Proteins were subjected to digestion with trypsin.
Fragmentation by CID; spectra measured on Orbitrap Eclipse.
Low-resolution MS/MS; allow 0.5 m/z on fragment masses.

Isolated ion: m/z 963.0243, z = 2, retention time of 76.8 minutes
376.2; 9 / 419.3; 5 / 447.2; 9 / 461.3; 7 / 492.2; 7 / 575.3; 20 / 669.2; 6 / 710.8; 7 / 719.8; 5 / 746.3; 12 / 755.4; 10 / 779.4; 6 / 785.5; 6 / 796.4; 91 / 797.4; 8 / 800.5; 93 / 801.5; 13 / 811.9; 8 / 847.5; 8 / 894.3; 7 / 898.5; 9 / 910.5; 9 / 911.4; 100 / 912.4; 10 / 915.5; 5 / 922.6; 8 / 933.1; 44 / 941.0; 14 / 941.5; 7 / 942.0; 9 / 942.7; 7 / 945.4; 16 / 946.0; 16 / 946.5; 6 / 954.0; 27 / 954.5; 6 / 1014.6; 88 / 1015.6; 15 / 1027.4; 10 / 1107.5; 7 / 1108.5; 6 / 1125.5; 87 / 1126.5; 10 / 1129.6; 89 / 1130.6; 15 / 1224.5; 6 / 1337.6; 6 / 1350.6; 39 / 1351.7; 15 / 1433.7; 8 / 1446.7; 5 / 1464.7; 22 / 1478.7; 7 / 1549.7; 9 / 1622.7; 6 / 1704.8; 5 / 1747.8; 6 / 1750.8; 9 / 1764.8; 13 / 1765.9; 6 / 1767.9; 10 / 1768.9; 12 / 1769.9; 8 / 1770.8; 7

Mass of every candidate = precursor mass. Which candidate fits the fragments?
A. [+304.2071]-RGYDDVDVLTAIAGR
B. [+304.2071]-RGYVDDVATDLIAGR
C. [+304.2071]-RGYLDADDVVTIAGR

Option: A; peptide: [+304.2071]-RGYDDVDVLTAIAGR.

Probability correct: 0.99
Marked peaks: 461.3 is b1+; 755.4 is b11++; 779.4 is b4-NH3+; 796.4 is b4+; 797.4 is b4+ isotope; 800.5 is y8+; 801.5 is y8+ isotope; 811.9 is b12++; 847.5 is b13++; 894.3 is b5-NH3+; 898.5 is y9-NH3+; 911.4 is b5+; 912.4 is b5+ isotope; 915.5 is y9+; 954.0 is precursor-H2O++; 1014.6 is y10+; 1015.6 is y10+ isotope; 1107.5 is b7-H2O+; 1125.5 is b7+; 1126.5 is b7+ isotope; 1129.6 is y11+; 1130.6 is y11+ isotope; 1224.5 is b8+; 1337.6 is b9+; 1446.7 is y14-H2O+; 1464.7 is y14+; 1622.7 is b12+; 1750.8 is b14+